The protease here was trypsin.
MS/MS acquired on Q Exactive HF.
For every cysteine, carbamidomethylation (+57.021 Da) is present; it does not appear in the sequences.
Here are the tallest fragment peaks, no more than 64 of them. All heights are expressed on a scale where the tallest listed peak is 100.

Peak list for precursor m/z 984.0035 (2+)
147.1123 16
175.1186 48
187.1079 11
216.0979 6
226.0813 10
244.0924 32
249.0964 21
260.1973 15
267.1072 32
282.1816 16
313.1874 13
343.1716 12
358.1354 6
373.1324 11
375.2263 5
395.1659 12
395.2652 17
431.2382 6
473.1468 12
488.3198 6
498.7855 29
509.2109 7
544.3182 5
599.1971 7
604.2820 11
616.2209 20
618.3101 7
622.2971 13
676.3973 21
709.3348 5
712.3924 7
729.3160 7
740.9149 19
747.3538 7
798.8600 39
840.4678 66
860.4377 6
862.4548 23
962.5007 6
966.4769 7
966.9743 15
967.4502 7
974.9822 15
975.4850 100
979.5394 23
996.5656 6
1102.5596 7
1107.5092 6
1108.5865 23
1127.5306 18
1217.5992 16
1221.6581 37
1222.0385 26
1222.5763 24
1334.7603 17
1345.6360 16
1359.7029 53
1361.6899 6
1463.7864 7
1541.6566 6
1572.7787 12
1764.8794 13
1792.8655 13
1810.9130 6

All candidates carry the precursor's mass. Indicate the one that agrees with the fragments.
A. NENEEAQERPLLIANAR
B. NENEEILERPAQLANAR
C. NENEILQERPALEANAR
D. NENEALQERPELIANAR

Answer B: NENEEILERPAQLANAR. b and y ions matched in the spectrum: 10 for A, 14 for B, 7 for C and 8 for D.

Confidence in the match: 99%
Fragment annotation: parent-NH3++ at 975.49, y8 at 840.47, y1 at 175.12, y11-NH3 at 1221.66, b2 at 244.09, y9++ at 498.79, y15++ at 862.45, y10-NH3 at 1108.59, y9-NH3 at 979.54, y12++ at 676.40, b5 at 616.22, y13++ at 740.91, b9 at 1127.53, y12-NH3 at 1334.76, parent-H2O++ at 974.98, b16 at 1792.87, a16 at 1764.88, int(AQL) at 313.19, y3-NH3 at 343.17, b10-NH3++ at 604.28, int(ENE) at 373.13, b2-H2O at 226.08, b5-NH3 at 599.20, y13-NH3 at 1463.79, y4 at 431.24, b3 at 358.14, y9 at 996.57, a2 at 216.10, y5 at 544.32